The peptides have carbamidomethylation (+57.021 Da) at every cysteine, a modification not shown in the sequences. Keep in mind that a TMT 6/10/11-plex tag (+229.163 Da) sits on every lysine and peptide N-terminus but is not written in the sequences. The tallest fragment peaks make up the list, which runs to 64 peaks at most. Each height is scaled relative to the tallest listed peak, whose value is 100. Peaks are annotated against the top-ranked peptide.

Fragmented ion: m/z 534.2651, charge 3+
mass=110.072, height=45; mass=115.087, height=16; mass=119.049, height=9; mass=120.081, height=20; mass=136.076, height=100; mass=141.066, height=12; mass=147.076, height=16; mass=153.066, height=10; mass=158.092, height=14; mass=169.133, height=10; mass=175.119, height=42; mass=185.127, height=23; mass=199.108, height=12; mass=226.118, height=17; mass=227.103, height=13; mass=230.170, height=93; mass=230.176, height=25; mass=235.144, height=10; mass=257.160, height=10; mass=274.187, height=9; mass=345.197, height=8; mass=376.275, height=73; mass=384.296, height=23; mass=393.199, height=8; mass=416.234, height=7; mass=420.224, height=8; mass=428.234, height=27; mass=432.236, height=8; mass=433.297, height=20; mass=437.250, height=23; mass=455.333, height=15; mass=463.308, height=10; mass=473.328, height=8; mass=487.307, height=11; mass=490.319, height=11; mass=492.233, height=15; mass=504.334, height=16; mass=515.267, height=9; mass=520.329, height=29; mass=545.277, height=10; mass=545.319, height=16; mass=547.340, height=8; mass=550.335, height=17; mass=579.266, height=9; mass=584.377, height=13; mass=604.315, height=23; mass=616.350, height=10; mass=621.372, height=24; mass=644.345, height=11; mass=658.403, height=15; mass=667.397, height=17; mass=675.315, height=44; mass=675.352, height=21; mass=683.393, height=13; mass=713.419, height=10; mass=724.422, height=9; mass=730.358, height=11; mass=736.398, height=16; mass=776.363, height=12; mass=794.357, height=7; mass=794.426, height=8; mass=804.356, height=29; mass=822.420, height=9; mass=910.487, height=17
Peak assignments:
136.076: Y immonium
158.092: y_1-NH3
175.119: y_1
230.170: whole tag
257.160: y_2-NH3
274.187: y_2
420.224: y_3-NH3
428.234: b_2-CH4SO
437.250: y_3
492.233: b_2
515.267: b_3-CH4SO
550.335: y_4
579.266: b_3
621.372: y_5
730.358: b_5-CH4SO
736.398: y_6
794.357: b_5
Candidate peptides:
  M[+15.9949]DSTNADALYVR (high, 99%)
Error: -1.9 ppm
Intensity explained: 36%
Backbone bonds with an ion: 9 of 11
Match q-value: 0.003
Order taken from the database: M1-D2, T4-N5

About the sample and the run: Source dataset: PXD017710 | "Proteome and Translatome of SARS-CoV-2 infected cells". Origin (species): Homo sapiens. Recorded for this sample: run type: fraction series; material: cells; fraction: 2. The protease used was trypsin. Instrument and fragmentation method: Q Exactive HF, HCD.